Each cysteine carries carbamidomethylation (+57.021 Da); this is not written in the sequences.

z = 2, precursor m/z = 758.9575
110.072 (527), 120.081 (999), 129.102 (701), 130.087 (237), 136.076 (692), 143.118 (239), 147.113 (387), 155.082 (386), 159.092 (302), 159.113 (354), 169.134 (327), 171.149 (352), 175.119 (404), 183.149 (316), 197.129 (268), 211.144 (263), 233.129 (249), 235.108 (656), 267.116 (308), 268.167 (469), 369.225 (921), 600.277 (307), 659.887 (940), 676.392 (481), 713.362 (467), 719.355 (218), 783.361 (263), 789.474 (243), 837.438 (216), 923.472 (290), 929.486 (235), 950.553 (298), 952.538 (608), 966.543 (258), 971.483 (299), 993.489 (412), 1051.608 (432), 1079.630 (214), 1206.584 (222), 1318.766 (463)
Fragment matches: y1 175.119; y3 369.225; y6 676.392; y7 789.474; y8 952.538; y9 1051.608; y12 1318.766; y12++ 659.887; a2 171.149; internal PGI 268.167; immonium H 110.072; immonium Y 136.076
Call: VVPGIVYLGHIPPR (very strong)
Modifications: none | Elemental formula: C73H117N19O16 | Calculated monoisotopic mass: 1515.8926 Da | Mass error: +5.2 ppm | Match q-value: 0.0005 | Taxon: Homo sapiens | Order not fixed by the main ion series: P3-I5, G9-I11

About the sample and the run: Sample origin: Homo sapiens. The study examines how H3.3K27M oncohistones drive CREB5/ID1 expression to sustain stem-like states in diffuse intrinsic pontine glioma (DIPG) cells, and how CREB5 works with the chromatin remodeler BRG1. This dataset is an anti-Flag immunoprecipitation mass spectrometry experiment in DIPG cells, comparing a Flag-tagged bait with an empty vector control. The sample was digested using trypsin. Recorded with HCD fragmentation (instrument: Q Exactive HF).